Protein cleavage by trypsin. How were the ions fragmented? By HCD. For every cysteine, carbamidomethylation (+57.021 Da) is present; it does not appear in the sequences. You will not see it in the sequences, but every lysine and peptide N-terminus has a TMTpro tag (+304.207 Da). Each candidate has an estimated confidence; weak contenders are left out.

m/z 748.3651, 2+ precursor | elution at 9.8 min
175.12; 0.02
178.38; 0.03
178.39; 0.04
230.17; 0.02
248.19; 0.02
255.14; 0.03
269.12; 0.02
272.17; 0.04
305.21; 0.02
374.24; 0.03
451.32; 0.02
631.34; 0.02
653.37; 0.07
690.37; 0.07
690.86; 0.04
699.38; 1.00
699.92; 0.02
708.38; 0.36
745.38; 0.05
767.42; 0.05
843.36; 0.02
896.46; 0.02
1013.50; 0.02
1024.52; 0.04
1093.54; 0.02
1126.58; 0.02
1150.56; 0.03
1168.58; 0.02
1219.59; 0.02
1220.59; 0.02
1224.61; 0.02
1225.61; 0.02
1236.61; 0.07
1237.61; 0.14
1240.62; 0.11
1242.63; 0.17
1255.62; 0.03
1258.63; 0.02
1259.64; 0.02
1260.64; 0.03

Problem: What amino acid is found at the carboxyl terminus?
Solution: R (arginine).

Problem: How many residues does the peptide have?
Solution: The peptide is 10 residues long.

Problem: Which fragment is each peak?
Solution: 175.12 y1, 272.17 y2, 653.37 y6, 767.42 y7, 896.46 y8, 1024.52 y9, 843.36 b4, 255.14 y2-NH3, 631.34 b3-H3PO4, 745.38 b4-H3PO4, 1013.50 b7-H3PO4, 1126.58 b8-H3PO4, 699.38 precursor-H3PO4 2+, 269.12 NPG internal, 305.21 intact tag

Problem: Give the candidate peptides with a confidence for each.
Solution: S[Phospho]QENPGNLPR
Conf.: almost certain, 99%
Competing matches: nothing close

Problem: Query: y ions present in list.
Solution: y1, y2, y6, y7, y8 and y9.